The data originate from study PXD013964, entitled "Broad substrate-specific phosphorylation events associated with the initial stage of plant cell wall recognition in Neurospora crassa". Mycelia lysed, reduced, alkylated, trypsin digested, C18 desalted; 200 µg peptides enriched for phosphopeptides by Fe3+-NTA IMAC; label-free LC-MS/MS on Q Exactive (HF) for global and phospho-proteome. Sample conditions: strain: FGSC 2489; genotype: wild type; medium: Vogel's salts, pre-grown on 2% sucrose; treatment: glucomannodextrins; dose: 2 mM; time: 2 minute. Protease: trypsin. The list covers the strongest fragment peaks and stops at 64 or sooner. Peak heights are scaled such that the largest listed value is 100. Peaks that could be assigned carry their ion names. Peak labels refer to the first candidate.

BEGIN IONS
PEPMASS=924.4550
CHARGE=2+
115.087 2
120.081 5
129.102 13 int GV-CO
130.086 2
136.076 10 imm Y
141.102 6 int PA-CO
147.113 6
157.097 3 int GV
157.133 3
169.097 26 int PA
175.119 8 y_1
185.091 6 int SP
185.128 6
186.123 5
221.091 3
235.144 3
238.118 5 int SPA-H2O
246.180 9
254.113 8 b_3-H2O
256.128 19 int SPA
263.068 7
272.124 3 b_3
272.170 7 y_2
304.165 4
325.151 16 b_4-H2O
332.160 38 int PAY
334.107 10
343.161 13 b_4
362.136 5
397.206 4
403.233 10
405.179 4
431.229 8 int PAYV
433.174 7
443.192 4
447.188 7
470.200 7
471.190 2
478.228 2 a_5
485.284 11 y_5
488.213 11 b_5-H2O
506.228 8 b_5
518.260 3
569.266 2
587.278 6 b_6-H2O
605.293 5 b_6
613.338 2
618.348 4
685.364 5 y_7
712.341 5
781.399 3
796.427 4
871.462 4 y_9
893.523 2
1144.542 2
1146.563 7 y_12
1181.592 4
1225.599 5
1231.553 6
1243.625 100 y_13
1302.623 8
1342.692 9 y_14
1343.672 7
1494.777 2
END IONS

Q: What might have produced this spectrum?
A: SSPAYVPSSTSVAEGGVPR [very high]

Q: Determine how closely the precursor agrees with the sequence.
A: -5.8 ppm, based on a calculated m/z of 924.4603.

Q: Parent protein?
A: Short chain dehydrogenase (NCU02335, V5IKM1), residues 63 to 81.

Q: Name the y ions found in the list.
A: y1, y2, y5, y7, y9, y12, y13 and y14.